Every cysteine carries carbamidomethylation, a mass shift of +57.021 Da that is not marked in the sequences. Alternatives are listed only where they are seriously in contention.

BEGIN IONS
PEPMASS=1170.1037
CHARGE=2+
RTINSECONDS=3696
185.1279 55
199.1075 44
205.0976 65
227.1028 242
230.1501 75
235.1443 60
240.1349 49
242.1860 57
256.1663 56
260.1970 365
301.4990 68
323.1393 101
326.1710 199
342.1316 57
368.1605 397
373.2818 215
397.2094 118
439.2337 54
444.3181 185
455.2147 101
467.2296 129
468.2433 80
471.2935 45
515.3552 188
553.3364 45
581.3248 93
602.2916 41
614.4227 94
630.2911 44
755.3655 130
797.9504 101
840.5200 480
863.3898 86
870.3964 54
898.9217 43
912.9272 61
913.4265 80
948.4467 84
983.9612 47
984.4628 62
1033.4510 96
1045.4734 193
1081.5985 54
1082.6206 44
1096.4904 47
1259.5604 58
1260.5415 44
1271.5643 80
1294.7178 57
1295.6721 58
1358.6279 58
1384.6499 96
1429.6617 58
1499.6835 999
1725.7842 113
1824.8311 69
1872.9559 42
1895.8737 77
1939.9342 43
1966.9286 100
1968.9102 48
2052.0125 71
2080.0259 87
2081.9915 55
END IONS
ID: GFYVYDSGRPELDPEVAALLK
Reliability: near certain
Other possibilities: n/a
Formula: C108H163N25O33
Theoretical neutral mass: 2338.1845 Da
Precursor mass error: +3.6 ppm
Bond coverage: 14 of 20
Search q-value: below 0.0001
Measured neutral mass: 2338.193 Da
Order not shown by the fragments: G1-F2, S7-R9, P10-E11, P14-E15, L20-K21
Labelled peaks: 185.1279 [int. AL]; 199.1075 [int. PE-28]; 205.0976 [b2]; 227.1028 [int. PE]; 242.1860 [y2-18]; 256.1663 [int. AAL]; 260.1970 [y2]; 326.1710 [int. LDP]; 342.1316 [int. DPE]; 368.1605 [b3]; 373.2818 [y3]; 397.2094 [int. PEVA]; 439.2337 [a4]; 444.3181 [y4]; 455.2147 [int. PELD]; 467.2296 [b4]; 468.2433 [int. PEVAA]; 515.3552 [y5]; 614.4227 [y6]; 630.2911 [b5]; 797.9504 [y15^2+]; 840.5200 [y8]; 863.3898 [b15^2+]; 912.9272 [b16^2+]; 913.4265 [b16^2+ isotope]; 948.4467 [b17^2+]; 983.9612 [b18^2+]; 984.4628 [b18^2+ isotope]; 1045.4734 [b9]; 1271.5643 [b11]; 1294.7178 [y12]; 1384.6499 [b12]; 1499.6835 [b13]; 1725.7842 [b15]; 1824.8311 [b16]; 1872.9559 [y17]; 1895.8737 [b17]; 1966.9286 [b18]; 2052.0125 [a19]; 2080.0259 [b19]

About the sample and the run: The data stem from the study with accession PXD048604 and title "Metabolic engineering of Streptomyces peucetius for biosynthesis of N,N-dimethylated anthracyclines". Species of origin: Streptomyces peucetius subsp. caesius. Protease for the digest: trypsin. Spectra from Q Exactive HF, fragmentation method HCD.